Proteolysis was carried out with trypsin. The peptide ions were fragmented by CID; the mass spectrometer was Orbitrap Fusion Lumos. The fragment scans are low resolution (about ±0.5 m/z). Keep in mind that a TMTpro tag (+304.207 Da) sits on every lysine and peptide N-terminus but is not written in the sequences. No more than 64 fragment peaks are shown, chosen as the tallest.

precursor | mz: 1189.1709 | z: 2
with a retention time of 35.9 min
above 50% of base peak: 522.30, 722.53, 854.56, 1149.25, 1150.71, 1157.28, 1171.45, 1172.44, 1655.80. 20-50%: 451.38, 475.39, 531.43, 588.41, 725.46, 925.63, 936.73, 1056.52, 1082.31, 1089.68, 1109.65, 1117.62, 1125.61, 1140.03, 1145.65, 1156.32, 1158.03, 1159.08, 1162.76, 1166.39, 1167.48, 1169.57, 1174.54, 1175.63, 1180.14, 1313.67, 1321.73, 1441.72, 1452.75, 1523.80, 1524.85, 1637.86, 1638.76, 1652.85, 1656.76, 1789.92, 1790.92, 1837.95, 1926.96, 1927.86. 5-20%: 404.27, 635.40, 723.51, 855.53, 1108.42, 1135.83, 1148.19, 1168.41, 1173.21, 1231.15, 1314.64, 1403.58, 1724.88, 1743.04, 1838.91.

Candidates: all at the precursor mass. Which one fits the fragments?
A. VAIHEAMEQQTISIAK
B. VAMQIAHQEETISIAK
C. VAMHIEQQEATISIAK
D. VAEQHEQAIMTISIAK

Answer: A, VAIHEAMEQQTISIAK.

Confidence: 0.99
Interpreted peaks: 451.38 -> y1, 522.30 -> y2, 635.40 -> y3, 722.53 -> y4, 936.73 -> y6, 1321.73 -> y9, 1452.75 -> y10, 1523.80 -> y11, 1652.85 -> y12, 1789.92 -> y13, 404.27 -> b1, 475.39 -> b2, 588.41 -> b3, 725.46 -> b4, 854.56 -> b5, 925.63 -> b6, 1056.52 -> b7, 1313.67 -> b9, 1441.72 -> b10, 1655.80 -> b12, 1926.96 -> b15, 1637.86 -> b12-H2O, 1724.88 -> b13-H2O, 1837.95 -> b14-H2O, 1180.14 -> prec-H2O++, 723.51 -> y4 M+1, 855.53 -> b5 M+1, 1314.64 -> b9 M+1, 1524.85 -> y11 M+1, 1638.76 -> b12-H2O M+1, 1656.76 -> b12 M+1, 1790.92 -> y13 M+1, 1927.86 -> b15 M+1